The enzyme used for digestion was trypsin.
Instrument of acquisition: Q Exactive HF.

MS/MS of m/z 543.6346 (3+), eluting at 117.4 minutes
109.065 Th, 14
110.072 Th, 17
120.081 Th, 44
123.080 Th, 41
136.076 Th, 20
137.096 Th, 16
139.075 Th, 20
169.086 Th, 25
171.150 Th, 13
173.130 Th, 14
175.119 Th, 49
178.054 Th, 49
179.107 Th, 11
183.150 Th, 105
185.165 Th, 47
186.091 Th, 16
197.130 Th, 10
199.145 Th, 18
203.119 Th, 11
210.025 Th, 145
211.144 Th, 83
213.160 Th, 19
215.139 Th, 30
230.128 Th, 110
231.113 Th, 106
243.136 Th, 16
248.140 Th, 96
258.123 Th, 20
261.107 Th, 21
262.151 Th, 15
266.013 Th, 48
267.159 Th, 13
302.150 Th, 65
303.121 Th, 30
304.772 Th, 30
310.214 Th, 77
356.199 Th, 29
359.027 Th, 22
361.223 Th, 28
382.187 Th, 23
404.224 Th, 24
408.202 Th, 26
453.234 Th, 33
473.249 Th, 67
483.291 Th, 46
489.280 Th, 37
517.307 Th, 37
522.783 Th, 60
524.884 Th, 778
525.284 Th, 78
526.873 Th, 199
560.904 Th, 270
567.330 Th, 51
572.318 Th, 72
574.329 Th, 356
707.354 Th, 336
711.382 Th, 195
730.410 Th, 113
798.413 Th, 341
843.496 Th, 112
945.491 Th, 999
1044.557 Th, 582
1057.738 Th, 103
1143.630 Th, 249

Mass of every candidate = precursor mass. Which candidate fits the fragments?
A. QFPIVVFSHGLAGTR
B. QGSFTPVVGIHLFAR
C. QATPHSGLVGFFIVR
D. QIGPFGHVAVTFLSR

Answer A: QFPIVVFSHGLAGTR.

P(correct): 99%
Peak annotations: y9 (945.491); y10 (1044.557); y6 (574.329); y8 (798.413); y11 (1143.630); y7 (711.382); int PI-28 (183.150); a2 (248.140); int PI (211.144); int PIV (310.214); y11^2 (572.318); y9^2 (473.249); y10^2 (522.783); b5-18 (567.330); y1 (175.119); int IV-28 (185.165); imm(F) (120.081); y5 (517.307); y7^2 (356.199); y4 (404.224); b2-18 (258.123); int IV (213.160); int VV (199.145); imm(H) (110.072); int VV-28 (171.150)